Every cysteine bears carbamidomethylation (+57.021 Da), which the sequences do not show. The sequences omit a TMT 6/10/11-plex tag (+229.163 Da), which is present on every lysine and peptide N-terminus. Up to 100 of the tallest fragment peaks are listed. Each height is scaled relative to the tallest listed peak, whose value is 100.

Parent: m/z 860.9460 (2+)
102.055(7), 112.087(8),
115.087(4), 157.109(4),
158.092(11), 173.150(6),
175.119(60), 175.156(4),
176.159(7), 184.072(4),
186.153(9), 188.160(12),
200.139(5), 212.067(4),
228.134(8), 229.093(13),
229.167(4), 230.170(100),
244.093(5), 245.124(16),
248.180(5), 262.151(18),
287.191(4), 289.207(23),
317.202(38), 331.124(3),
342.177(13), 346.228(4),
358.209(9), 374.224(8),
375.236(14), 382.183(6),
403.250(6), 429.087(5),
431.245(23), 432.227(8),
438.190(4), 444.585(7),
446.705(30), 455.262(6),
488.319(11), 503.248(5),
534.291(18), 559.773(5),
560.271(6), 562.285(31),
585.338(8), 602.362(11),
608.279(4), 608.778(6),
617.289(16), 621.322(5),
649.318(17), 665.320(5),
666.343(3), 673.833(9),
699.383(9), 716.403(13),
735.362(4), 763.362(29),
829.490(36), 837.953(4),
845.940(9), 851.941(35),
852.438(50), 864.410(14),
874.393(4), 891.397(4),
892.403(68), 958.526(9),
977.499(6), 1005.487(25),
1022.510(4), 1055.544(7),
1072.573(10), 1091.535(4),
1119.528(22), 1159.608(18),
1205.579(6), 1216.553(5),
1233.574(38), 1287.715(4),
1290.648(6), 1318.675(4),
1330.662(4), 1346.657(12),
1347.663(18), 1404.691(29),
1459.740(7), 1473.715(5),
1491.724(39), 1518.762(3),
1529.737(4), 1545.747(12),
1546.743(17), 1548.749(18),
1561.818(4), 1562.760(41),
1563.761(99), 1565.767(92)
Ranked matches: {"SGGMSNELNNIISR": 0.99}
PTMs: only the fixed ones
Precursor error: -0.1 ppm
Explained intensity: 65%
Bonds covered: 13 of 13
Protein match: ATP-citrate synthase (Acly, P16638)
Protein positions: 662-675
Taxon: Rattus norvegicus
Neutral mass: 1719.877 Da
Order not fixed by the main ion series: none
Annotated peaks: 102.055 immonium E | 112.087 immonium R-NH3 | 157.109 y1-H2O | 158.092 y1-NH3 | 175.119 y1 | 200.139 int LN-CO | 228.134 int LN | 229.093 int NN | 230.170 cleaved tag | 244.093 int NE | 245.124 y2-NH3 | 262.151 y2 | 289.207 a1 | 317.202 b1 | 331.124 int SNE | 342.177 int LNN | 346.228 a2 | 358.209 y3-NH3 | 374.224 b2 | 375.236 y3 | 403.250 a3 | 431.245 b3 | 455.262 int LNNI | 488.319 y4 | 534.291 a4 | 562.285 b4 | 585.338 y5-NH3 | 602.362 y5 | 621.322 a5 | 649.318 b5 | 699.383 y6-NH3 | 716.403 y6 | 735.362 a6 | 763.362 b6 | 829.490 y7 | 851.941 prec-H2O²⁺ | 852.438 prec-NH3²⁺ | 864.410 a7 | 874.393 b7-H2O | 892.403 b7 | 958.526 y8 | 977.499 a8 | 1005.487 b8 | 1055.544 y9-NH3 | 1072.573 y9 | 1091.535 a9 | 1119.528 b9 | 1159.608 y10 | 1205.579 a10 | 1216.553 b10-NH3 | 1233.574 b10 | 1290.648 y11 | 1346.657 b11 | 1347.663 y12 | 1404.691 y13 | 1459.740 b12 | 1529.737 b13-NH3

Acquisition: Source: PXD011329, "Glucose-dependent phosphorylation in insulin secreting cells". Source species: Rattus norvegicus. Sample conditions: strain: INS-1E; material: cell lysate; medium: Krebs-Ringer bicarbonate HEPES buffer; multiplexed conditions: high glucose 16.7 mM and low glucose 2.5 mM at 5, 30 and 60 min. Peptides were produced with trypsin as the protease. Spectrometer: LTQ Orbitrap Elite.